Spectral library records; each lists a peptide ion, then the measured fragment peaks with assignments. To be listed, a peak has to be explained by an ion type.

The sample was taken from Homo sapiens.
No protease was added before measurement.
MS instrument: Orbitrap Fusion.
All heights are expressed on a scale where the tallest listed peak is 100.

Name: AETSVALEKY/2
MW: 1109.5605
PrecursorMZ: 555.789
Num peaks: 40
102.055 31 E immonium
136.076 26 Y immonium
157.134 7 int AL-CO
161.092 5 int TS-CO
171.076 16 int TS-H2O
171.113 6 int VA
173.092 100 a2
182.081 8 y1
185.129 18 int AL
187.108 4 int SV
189.087 13 int TS
201.087 79 b2
213.087 7 int ET-H2O
231.098 5 int ET
240.135 67 int EK-H2O
243.134 9 int LE
258.145 25 int EK
270.145 19 int TSV-H2O
284.125 8 b3-H2O
288.156 12 int TSV
293.150 8 y2-NH3
302.135 10 b3
310.177 59 y2
314.173 12 int ALE
353.219 5 int LEK-H2O
359.193 19 int TSVA
371.157 14 b4-H2O
371.230 12 int LEK
413.242 6 int VALE
421.209 17 y3-H2O
439.219 30 y3
470.224 16 b5-H2O
488.235 4 b5
552.304 22 y4
605.329 8 y5-H2O
623.341 64 y5
722.411 20 y6
809.444 31 y7
893.463 6 y8-NH3
910.489 58 y8
How sure: 99%

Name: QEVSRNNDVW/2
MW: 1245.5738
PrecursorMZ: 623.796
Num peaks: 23
159.092 10 W immonium
205.098 23 y1
230.115 4 a2
240.098 7 b2-H2O
241.082 9 b2-NH3
258.109 4 b2
304.166 2 y2
339.167 2 b3-H2O
340.151 4 b3-NH3
405.699 3 b7-H2O²⁺
463.210 81 b8-H2O²⁺
472.218 2 b8²⁺
512.743 7 b9-H2O²⁺
614.791 19 parent-H2O²⁺
811.374 4 b7-NH3
890.415 21 y7
925.413 14 b8-H2O
926.398 100 b8-NH3
943.424 96 b8
989.481 30 y8
1025.466 15 b9-NH3
1042.494 15 b9
1118.527 5 y9
How sure: 99%

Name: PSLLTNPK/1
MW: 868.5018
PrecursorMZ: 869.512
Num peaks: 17
147.113 6 y1
185.093 42 b2
244.166 85 y2
298.177 100 b3
358.209 37 y3
383.266 34 a4
411.262 43 b4
459.257 74 y4
494.299 46 b5-H2O
512.309 13 b5
572.341 35 y5
608.340 24 b6-H2O
609.327 11 b6-NH3
626.353 31 b6
685.422 10 y6
772.456 12 y7
851.503 14 parent-H2O
How sure: 99%